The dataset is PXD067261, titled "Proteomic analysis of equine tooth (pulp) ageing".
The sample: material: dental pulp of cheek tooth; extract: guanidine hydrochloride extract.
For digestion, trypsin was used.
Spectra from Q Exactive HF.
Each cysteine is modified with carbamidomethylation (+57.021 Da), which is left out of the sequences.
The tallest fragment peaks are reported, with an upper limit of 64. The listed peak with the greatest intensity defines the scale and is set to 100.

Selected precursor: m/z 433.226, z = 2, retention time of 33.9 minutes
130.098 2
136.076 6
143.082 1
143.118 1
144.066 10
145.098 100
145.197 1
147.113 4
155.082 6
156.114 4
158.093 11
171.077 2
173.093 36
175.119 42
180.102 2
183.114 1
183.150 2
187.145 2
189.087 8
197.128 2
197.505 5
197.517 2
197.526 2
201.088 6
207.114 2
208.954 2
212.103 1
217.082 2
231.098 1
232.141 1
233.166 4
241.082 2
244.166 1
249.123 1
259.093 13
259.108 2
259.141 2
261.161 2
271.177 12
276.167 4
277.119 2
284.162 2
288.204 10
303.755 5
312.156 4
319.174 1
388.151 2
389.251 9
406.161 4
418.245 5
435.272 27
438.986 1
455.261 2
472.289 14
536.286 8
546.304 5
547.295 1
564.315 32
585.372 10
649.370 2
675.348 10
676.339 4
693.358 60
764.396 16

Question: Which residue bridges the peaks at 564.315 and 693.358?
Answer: The residue matching the gap of 129.043 is glutamate (E), residue mass 129.043.

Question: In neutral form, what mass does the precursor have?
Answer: A neutral mass of 864.437 Da follows from (m/z − 1.00728) × 2.

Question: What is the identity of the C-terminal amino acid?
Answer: Arginine, symbol R.

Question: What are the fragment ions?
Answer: 175.119 = y1+ +R, 288.204 = y2+ +L, 435.272 = y3+ +F, 564.315 = y4+ +E, 693.358 = y5+ +E, 764.396 = y6+ +A, 173.093 = b2+ +TA, 158.093 = y1-NH3+, 271.177 = y2-NH3+, 418.245 = y3-NH3+, 546.304 = y4-H2O+, 675.348 = y5-H2O+, 676.339 = y5-NH3+, 155.082 = b2-H2O+, 145.098 = a2+, 201.088 = internal-AE, 231.098 = internal-EE-CO, 233.166 = internal-FL-CO, 241.082 = internal-EE-H2O, 249.123 = internal-EF-CO, 259.093 = internal-EE, 259.108 = internal-EF-H2O, 261.161 = internal-FL, 277.119 = internal-EF, 388.151 = internal-EEF-H2O, 406.161 = internal-EEF

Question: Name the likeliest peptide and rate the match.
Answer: TAEEFLR (very high, 99%)